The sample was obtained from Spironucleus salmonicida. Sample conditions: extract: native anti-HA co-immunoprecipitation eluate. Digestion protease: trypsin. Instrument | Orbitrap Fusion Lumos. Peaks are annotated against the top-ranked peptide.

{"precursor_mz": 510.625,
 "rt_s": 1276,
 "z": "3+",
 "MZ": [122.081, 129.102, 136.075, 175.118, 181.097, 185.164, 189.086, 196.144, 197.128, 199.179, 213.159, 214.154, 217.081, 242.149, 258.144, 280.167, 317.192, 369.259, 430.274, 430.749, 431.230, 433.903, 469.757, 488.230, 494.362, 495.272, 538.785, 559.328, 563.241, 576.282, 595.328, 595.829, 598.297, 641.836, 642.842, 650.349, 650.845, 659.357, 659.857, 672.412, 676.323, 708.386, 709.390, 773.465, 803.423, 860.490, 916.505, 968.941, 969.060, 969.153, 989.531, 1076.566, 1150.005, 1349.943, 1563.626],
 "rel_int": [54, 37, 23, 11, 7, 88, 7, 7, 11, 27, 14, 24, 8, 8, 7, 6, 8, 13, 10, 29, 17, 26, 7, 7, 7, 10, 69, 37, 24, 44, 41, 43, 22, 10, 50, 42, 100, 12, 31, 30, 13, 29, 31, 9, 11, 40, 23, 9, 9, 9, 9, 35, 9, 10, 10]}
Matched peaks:
| m/z | ion |
|---|---|
| 175.118 | y1 +R |
| 431.230 | y4 +ANA |
| 559.328 | y5 +K |
| 280.167 | y5 2+ |
| 672.412 | y6 +I |
| 773.465 | y7 +T |
| 860.490 | y8 +S |
| 430.749 | y8 2+ |
| 989.531 | y9 +E |
| 495.272 | y9 2+ |
| 1076.566 | y10 +S |
| 538.785 | y10 2+ |
| 595.328 | y11 2+ +L |
| 659.357 | y12 2+ +Q |
| 213.159 | b2 +LV |
| 650.349 | y12-H2O 2+ |
| 650.845 | y12-NH3 2+ |
| 185.164 | a2 |
| 189.086 | int. ST |
| 214.154 | int. QL-CO |
| 217.081 | int. SE |
| 242.149 | int. QL |
| 595.829 | y11 2+ M+1 |
Putative peptide: LVQLSESTIKANAR
Match confidence: 0.99
Modified residues: none
Elemental formula: C65H116N20O22
Calculated monoisotopic mass: 1528.8573 Da
Intensity explained: 54%
Backbone bonds with an ion: 10 of 13